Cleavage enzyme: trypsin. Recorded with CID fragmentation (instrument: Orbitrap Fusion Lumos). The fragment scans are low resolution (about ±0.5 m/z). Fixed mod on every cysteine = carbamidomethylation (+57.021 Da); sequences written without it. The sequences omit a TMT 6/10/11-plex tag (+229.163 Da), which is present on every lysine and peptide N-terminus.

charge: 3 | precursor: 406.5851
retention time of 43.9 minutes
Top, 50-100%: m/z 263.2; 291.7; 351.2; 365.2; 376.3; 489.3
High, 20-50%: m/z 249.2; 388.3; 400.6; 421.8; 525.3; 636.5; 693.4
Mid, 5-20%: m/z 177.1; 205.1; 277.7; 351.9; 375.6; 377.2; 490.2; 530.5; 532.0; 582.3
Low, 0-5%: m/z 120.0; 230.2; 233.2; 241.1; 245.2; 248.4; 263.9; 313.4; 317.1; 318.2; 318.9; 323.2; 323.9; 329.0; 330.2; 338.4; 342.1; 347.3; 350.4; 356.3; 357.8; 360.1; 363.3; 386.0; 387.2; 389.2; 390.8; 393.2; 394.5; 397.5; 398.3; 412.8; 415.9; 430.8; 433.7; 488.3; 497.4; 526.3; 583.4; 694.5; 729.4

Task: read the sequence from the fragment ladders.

Given a precursor m/z of 406.5851 and a charge of 3+, the neutral mass equals 1216.733 Da.

From the C-terminus, the y series, with water plus one proton (19.018) as its origin:
y1 376.3: +357.3 = K(+229.16)
y2 489.3: +113.0 = L/I
y3 636.5: +147.2 = F
y4 693.4: +56.9 = G
What is left from the last y ion to MH+: 524.3 = an open gap

b series, reading in from the N-terminus, initial value a proton (1.007):
b2 388.3: +387.3 = a gap, perhaps A + S, or G + T, after taking off the terminal +229.16
b3 525.3: +137.0 = H
b4 582.3: +57.0 = G
b5 729.4: +147.1 = F
From the last b ion to the whole peptide (MH+ - H2O): 470.3 = a gap, perhaps K(+229.16) + L/I

Reading, N- to C-terminus: [gap 387.3]HGFLK (unresolved stretches are given as masses). Read L as L or I.

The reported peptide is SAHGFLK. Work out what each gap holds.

Gap 387.3 -> [+229.1629]-SA (387.232)
Peptide mass: 1216.733 Da (calculated).

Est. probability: 0.99
Ions assigned: y1 = 376.3 | y2 = 489.3 | y2++ = 245.2 | y3 = 636.5 | y4 = 693.4 | y4++ = 347.3 | b2 = 388.3 | b3 = 525.3 | b3++ = 263.2 | b4 = 582.3 | b4++ = 291.7 | b5 = 729.4 | b5++ = 365.2 | b6++ = 421.8 | parent-H2O+++ = 400.6 | Imm-F = 120.0 | y1 isotope = 377.2 | b2 isotope = 389.2 | y2 isotope = 490.2 | b3 isotope = 526.3 | b4 isotope = 583.4 | y4 isotope = 694.5